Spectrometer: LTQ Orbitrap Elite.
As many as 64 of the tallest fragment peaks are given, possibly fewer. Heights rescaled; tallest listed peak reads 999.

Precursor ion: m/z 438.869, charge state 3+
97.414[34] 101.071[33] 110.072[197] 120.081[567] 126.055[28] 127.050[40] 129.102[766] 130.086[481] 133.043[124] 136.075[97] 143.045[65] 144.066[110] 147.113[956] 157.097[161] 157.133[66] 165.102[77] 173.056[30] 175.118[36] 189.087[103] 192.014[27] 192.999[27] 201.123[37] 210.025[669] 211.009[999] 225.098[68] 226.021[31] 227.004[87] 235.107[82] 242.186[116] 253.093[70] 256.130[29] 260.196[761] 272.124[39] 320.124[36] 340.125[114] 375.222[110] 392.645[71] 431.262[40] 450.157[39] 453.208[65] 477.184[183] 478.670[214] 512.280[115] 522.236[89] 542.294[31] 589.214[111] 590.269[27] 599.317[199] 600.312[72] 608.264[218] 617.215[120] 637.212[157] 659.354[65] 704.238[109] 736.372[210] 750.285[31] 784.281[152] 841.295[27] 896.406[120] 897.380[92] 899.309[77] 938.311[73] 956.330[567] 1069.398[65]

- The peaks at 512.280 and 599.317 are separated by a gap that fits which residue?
  The peaks are 87.037 apart, matching serine (S) with residue mass 87.032.

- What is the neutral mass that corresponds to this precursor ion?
  Using (m/z − 1.00728) × 3, the mass is 1313.585 Da.

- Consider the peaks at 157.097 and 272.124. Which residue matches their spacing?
  That is a gap of 115.027, so it matches aspartate (D) (residue mass 115.027).

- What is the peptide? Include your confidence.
  VGDFC(+57.02)HSHDIK (99%)

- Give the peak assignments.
  immonium H at 110.072, immonium F at 120.081, a2 at 129.102, y1-NH3 at 130.086, immonium C(cam) at 133.043, y1 at 147.113, b2 at 157.097, int GD at 173.056, int HS at 225.098, y2-H2O at 242.186, int HD at 253.093, y2 at 260.196, b3 at 272.124, int GDF at 320.124, int SHD at 340.125, y3 at 375.222, int SHDI at 453.208, int HSHD at 477.184, y4 at 512.280, y8²⁺ at 522.236, y5 at 599.317, y5 13C at 600.312, y10²⁺ at 608.264, y6 at 736.372, y7 at 896.406